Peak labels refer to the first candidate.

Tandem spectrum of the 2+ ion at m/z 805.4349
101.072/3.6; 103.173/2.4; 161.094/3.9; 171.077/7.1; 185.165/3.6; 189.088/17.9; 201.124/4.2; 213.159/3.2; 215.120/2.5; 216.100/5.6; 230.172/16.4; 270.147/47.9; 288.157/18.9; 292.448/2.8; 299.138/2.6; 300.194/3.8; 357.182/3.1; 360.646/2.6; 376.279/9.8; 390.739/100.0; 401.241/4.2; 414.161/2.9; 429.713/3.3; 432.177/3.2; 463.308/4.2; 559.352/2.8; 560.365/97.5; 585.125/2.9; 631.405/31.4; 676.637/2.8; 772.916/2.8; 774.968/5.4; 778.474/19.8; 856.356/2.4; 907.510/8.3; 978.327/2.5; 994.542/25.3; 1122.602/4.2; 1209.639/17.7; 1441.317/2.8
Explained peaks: [(376.279, "y1 +K[TMT6plex]"), (463.308, "y2 +S"), (560.365, "y3 +P"), (631.405, "y4 +A"), (778.474, "y5 +F"), (907.510, "y6 +E"), (994.542, "y7 +S"), (1122.602, "y8 +Q"), (1209.639, "y9 +S"), (189.088, "b2 +TS"), (288.157, "b3 +V"), (401.241, "b4 +I"), (171.077, "b2-H2O"), (270.147, "b3-H2O"), (161.094, "a2"), (185.165, "internal VI-CO"), (201.124, "internal IS"), (213.159, "internal VI"), (216.100, "internal SQ"), (300.194, "internal SVI"), (432.177, "internal SQSE"), (101.072, "immonium Q"), (230.172, "cleaved tag")]
Hits:
* TSVISQSEFAPSK[TMT6plex] (99%)
Calculated mass: 1608.8562 Da
Intensity explained: 71%
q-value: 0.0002
Protein match: Anillin (Anln, Q8K298)
Protein positions: 786-798
Measured neutral mass: 1608.855 Da
Residues the ladder does not order: T1-S2

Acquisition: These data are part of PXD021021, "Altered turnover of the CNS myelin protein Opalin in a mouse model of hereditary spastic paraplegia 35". This sample is of Mus musculus origin. Recorded for this sample: material: brain myelin; mixed conditions: wild type and FA2H knockout at 6, 13 and 17 months. Proteins were subjected to digestion with trypsin. MS instrument: LTQ Orbitrap Velos. Processing: isotope clusters collapsed and converted to charge 1; other peaks left as measured.